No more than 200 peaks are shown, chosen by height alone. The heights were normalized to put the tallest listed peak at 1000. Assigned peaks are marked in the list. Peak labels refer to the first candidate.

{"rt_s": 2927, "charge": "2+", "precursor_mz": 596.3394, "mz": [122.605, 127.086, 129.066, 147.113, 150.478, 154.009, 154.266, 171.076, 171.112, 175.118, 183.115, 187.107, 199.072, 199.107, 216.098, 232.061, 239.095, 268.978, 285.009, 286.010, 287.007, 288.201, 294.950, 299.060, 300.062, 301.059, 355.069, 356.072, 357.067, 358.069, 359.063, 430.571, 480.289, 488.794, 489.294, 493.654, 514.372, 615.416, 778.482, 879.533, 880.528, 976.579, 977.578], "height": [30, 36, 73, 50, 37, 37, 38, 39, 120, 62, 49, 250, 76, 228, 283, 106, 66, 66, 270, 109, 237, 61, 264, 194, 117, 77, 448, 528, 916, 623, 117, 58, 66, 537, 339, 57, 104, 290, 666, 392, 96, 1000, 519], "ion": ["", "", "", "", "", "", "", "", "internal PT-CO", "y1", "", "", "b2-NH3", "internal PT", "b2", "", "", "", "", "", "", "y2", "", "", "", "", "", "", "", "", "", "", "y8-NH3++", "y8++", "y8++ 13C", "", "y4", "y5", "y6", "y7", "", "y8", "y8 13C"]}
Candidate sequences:
1. TNPTYTLIIR (almost certain)
Mods: none | Calculated monoisotopic mass: 1190.6659 Da | Bond coverage: 7 of 9 | Protein: Protein APCDD1 (APCDD1, Q8J025) | Protein's organism: Homo sapiens | Order not shown by the fragments: T1-N2

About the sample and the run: Source organism: Homo sapiens. The fragmentation method was HCD.